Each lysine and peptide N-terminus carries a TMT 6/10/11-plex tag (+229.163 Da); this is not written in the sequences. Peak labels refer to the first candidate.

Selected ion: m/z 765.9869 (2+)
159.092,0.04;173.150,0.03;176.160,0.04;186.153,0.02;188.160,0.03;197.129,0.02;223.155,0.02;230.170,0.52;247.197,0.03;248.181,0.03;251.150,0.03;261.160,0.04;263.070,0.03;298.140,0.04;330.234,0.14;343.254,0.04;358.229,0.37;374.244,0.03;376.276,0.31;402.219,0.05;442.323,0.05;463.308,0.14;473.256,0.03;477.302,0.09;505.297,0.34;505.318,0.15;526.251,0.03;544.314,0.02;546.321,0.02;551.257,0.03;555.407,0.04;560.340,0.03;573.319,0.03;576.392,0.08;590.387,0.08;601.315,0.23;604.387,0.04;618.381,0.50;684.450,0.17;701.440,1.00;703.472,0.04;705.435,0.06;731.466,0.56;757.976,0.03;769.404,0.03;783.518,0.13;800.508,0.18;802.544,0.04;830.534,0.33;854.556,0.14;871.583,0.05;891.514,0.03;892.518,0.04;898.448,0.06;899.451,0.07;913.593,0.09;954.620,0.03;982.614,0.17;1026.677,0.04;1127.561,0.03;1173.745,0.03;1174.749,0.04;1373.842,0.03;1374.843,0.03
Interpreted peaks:
- y1 +K, 376.28
- y2 +E, 505.32
- y3 +V, 604.39
- y4 +P, 701.44
- y5 +V, 800.51
- y6 +L, 913.59
- y7 +L, 1026.68
- y8 +F, 1173.75
- b1 +Q, 358.23
- b2 +F, 505.30
- b3 +L, 618.38
- b4 +L, 731.47
- b5 +V, 830.53
- a1, 330.23
- a2, 477.30
- a3, 590.39
- a4, 703.47
- a5, 802.54
- internal VP, 197.13
- internal FL, 261.16
- internal FLL, 374.24
- cleaved tag, 230.17
- y8 M+1, 1174.75
Ranked matches:
* QFLLVPVEK | firm, 99%
Mods: only the fixed ones
Theoretical neutral mass: 1529.9587 Da
Organism: Drosophila melanogaster
Neutral mass: 1529.959 Da

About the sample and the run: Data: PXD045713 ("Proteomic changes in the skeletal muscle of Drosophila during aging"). Sample origin: Drosophila melanogaster. Experimental condition: run type: fraction series; strain: w1118; material: thorax (skeletal muscle), male; mixed conditions: age 1 week and 8 weeks; fraction: 13. Protein cleavage by trypsin. How were the spectra acquired? On Orbitrap Fusion, using HCD.